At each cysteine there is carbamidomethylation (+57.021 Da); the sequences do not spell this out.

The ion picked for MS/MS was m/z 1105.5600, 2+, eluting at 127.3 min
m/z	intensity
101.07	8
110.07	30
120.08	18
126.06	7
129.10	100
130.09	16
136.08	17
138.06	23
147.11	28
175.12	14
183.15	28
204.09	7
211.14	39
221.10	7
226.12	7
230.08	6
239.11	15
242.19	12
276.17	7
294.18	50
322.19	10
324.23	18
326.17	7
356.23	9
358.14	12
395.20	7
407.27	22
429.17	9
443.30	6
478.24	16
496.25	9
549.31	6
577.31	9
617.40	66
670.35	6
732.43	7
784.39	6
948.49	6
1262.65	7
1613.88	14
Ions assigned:
101.07,immonium Q
120.08,immonium F
129.10,y1-18
130.09,y1-17
136.08,immonium Y
147.11,y1
242.19,b2
276.17,y2-18
294.18,y2
324.23,internal-PLI
326.17,internal-DPL
356.23,b3
358.14,internal-NDQ
407.27,y3
429.17,internal-NDQA
617.40,y5
670.35,b6
732.43,y6
784.39,b7
Possible sequences: {"LKNDQANYSLNTDDPLIFK via the M+1 peak": "probable"}
Modifications: none
Chemical formula: C98H153N25O33
Theoretical neutral mass: 2208.1063 Da
Species: Homo sapiens
Observed mass: 2209.105 Da (M+1 peak)
Order not fixed by the main ion series: L1-K2, D4-A6, Y8-D13, P15-L16

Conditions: Sample origin: Homo sapiens. Conditions of this sample: material: primary fibroblasts; treatment: untreated control; extract: cytoplasmic fraction; method: LC-MS/MS data-dependent, Q Exactive, label-free. The protease here was trypsin. Precursors were fragmented using HCD.